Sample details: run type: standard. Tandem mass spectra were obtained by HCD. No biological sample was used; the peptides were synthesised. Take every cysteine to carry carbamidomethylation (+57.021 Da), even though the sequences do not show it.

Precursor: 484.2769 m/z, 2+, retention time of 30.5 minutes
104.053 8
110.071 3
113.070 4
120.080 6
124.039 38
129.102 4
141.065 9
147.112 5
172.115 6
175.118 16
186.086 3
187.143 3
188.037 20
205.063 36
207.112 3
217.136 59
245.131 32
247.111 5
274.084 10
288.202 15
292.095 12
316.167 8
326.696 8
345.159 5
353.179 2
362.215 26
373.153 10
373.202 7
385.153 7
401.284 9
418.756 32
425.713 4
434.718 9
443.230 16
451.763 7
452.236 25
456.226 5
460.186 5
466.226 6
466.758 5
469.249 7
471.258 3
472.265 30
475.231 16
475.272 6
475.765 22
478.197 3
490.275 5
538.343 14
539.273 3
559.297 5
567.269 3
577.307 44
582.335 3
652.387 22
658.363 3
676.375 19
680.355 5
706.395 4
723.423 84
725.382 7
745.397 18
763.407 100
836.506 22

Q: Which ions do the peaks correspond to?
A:
  175.118 y1
  288.202 y2
  401.284 y3
  538.343 y4
  652.387 y5
  326.696 y5²⁺
  723.423 y6
  362.215 y6²⁺
  836.506 y7
  418.756 y7²⁺
  245.131 b2
  316.167 b3
  567.269 b5
  680.355 b6
  706.395 y6-NH3
  217.136 a2
  539.273 a5
  475.272 precursor-H2O²⁺
  475.765 precursor-NH3²⁺
  186.086 internal AN
  104.053 immonium M
  110.071 immonium H

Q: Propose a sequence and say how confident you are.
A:
1. MLANHILR (confidence 0.99)

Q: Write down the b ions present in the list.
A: b2, b3, b5 and b6.

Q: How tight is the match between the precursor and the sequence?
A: Calc. m/z 484.2789, error -4.2 ppm.